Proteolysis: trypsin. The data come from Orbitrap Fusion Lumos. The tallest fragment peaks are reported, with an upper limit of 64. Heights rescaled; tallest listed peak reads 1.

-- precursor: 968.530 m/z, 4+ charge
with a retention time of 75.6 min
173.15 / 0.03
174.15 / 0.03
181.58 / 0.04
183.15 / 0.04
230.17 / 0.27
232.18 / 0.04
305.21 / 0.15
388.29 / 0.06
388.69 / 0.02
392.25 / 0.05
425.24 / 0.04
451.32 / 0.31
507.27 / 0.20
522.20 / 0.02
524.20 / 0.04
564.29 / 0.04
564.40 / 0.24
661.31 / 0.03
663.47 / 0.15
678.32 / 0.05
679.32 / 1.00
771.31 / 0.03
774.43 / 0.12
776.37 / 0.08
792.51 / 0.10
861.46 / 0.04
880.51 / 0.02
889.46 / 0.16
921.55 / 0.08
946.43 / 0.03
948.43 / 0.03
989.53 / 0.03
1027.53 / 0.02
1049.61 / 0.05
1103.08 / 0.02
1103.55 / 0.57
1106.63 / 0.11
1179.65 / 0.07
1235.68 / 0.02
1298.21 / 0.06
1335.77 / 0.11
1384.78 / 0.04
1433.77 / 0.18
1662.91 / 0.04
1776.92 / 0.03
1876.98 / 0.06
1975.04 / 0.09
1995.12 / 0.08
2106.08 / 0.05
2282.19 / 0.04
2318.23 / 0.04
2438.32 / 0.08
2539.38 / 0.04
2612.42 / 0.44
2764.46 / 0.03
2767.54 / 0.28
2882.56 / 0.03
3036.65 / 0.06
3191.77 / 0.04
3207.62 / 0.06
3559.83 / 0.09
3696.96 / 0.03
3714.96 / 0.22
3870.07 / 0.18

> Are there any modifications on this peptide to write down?
Yes. The peptide carries the following: a TMTpro tag on the N-terminus, a TMTpro tag on K11, a TMTpro tag on K13 and a TMTpro tag on K24.

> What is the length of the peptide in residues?
It has 24 residues.

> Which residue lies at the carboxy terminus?
Lysine (K)

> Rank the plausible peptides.
(tmtpro)-SDGDPIVDPEK(tmtpro)DK(tmtpro)EPTEGQEEVLK(tmtpro)
Probability correct: 0.99

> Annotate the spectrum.
* 451.32 = y1 +K(tmtpro)
* 564.40 = y2 +L
* 663.47 = y3 +V
* 792.51 = y4 +E
* 921.55 = y5 +E
* 1049.61 = y6 +Q
* 1106.63 = y7 +G
* 1235.68 = y8 +E
* 1433.77 = y10 +PT
* 1995.12 = y12 +K(tmtpro)E
* 1384.78 = y16++
* 392.25 = b1 +(tmtpro)-S
* 507.27 = b2 +D
* 564.29 = b3 +G
* 679.32 = b4 +D
* 776.37 = b5 +P
* 889.46 = b6 +I
* 1103.55 = b8 +VD
* 1876.98 = b12
* 2438.32 = b14 +K(tmtpro)E
* 661.31 = b4-H2O
* 861.46 = a6
* 425.24 = int DPIV
* 774.43 = int DPEK(tmtpro)
* 1335.77 = int PEK(tmtpro)DK(tmtpro)E
* 305.21 = whole tag